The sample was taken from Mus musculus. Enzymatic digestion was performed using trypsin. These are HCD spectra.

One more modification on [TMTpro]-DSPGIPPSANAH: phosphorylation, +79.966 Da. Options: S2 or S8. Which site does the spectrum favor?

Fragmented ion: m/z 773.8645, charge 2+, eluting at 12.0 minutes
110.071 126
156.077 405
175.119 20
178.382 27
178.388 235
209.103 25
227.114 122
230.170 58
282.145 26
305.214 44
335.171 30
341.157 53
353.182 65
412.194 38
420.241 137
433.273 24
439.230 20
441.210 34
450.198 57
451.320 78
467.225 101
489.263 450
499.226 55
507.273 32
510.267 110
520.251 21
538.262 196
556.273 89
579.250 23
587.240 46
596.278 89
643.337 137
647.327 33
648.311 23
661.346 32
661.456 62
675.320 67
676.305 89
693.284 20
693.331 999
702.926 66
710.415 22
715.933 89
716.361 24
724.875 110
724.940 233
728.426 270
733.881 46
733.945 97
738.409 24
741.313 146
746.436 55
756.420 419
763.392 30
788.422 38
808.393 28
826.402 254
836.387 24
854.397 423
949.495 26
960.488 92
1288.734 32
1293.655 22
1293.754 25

Answer: S2 ([TMTpro]-DS[Phospho]PGIPPSANAH). When tested against y7 at 693.331, b4 at 741.313 and b5 at 854.397, the placement at S2 holds and the placement at S8 does not.

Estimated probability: 0.99
What each peak is: 110.071 (Imm-H), 156.077 (y1), 209.103 (y2-18), 227.114 (y2), 282.145 (internal-PPS), 305.214 (intact tag), 341.157 (y3), 353.182 (internal-PPSA), 412.194 (y4), 420.241 (b1), 441.210 (internal-PSANA), 467.225 (internal-PPSAN), 489.263 (b2-98), 499.226 (y5), 538.262 (internal-PPSANA), 579.250 (y6-17), 587.240 (b2), 596.278 (y6), 643.337 (b4-98), 675.320 (y7-18), 676.305 (y7-17), 693.331 (y7), 724.875 (p-98(2+)), 741.313 (b4), 756.420 (b5-98), 826.402 (a5), 836.387 (b5-18), 854.397 (b5), 960.488 (y10)